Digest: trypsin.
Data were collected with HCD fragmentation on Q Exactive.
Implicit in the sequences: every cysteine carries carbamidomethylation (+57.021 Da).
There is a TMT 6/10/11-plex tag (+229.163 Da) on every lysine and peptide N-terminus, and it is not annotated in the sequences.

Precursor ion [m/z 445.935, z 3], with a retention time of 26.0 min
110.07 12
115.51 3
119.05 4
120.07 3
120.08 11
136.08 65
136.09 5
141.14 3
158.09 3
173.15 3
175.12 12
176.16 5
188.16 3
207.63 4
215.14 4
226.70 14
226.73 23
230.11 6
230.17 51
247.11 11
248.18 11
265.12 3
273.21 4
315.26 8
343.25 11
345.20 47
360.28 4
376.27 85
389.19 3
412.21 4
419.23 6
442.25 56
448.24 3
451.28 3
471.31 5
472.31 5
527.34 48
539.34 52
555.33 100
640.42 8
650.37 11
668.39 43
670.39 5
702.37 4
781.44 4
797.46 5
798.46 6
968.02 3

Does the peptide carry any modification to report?
No, there is none to report.

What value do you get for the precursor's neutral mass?
Multiplying (m/z − 1.00728) by 3 gives a neutral mass of 1334.783 Da.

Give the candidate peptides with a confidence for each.
DPLIEYK, 99%

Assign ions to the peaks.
[(136.08, "immonium Y"), (230.17, "tag ion"), (345.20, "b(1)"), (376.27, "y(1)"), (442.25, "b(2)"), (527.34, "a(3)"), (539.34, "y(2)"), (555.33, "b(3)"), (650.37, "y(3)-18"), (668.39, "precursor^2"), (797.46, "b(5)")]

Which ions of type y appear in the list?
y1 and y2.

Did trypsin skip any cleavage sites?
No missed sites.

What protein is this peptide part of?
Protein translocase subunit SECA1, chloroplastic (SECA1, Q9SYI0), residues 947 to 953; the same sequence is also encoded elsewhere (other genes: 5).